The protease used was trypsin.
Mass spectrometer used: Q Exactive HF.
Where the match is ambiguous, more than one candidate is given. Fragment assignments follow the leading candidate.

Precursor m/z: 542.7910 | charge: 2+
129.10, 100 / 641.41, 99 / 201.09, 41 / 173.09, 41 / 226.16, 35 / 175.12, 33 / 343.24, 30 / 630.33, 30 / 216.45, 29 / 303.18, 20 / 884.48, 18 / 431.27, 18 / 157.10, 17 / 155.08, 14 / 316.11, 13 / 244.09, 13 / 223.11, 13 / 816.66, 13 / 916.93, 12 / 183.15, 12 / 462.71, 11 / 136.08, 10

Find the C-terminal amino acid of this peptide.
R, arginine.

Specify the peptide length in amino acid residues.
Its length is 10 residues.

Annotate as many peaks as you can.
173.09 = a2; 175.12 = y1; 201.09 = b2; 244.09 = int. DQ; 303.18 = y3; 316.11 = b3; 431.27 = y4; 641.41 = y6

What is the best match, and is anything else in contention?
AEDQPLKGAR
Reliability: confident, 99%
Not ruled out: none

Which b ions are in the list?
b2 and b3.

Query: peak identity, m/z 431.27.
It is y4 at m/z 431.27: the last 4 residues (KGAR), charge 1+.